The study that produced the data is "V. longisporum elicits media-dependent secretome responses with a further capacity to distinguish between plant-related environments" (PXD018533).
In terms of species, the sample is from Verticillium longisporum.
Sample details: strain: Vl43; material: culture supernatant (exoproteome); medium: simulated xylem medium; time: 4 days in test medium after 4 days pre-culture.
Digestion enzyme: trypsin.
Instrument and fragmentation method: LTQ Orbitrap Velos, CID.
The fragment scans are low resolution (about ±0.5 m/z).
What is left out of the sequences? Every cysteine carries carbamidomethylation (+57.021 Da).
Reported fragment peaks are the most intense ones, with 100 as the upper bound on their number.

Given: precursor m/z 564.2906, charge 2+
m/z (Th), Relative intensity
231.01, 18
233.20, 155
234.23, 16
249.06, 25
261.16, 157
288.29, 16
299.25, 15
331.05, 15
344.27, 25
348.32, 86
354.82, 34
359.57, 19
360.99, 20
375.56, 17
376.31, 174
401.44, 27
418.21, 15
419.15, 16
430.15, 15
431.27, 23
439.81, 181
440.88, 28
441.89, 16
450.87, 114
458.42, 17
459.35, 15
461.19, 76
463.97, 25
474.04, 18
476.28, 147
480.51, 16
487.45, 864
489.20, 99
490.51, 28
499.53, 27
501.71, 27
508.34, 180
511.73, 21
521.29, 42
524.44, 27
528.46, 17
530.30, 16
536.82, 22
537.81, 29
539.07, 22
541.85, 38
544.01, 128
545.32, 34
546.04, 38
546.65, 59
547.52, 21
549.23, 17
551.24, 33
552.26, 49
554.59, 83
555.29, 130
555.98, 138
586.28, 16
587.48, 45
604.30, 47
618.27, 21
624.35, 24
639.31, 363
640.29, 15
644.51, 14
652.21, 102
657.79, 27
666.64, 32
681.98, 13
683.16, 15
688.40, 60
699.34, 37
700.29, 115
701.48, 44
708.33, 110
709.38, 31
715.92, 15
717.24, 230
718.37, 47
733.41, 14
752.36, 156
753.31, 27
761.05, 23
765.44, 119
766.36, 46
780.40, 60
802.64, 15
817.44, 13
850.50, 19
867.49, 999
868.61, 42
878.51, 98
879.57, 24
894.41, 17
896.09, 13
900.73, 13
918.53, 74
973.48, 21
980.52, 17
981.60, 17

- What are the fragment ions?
  233.20 [a2+]; 261.16 [b2+]; 348.32 [y3+ or a3+]; 376.31 [b3+]; 476.28 [y4+]; 489.20 [b4+]; 555.29 [prec-H2O++]; 639.31 [y5+]; 640.29 [y5+ iso1]; 652.21 [b5+]; 752.36 [y6+]; 753.31 [y6+ iso1]; 780.40 [b6+]; 867.49 [y7+]; 868.61 [y7+ iso1]

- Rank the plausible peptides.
  FIDLYQNSK [0.99]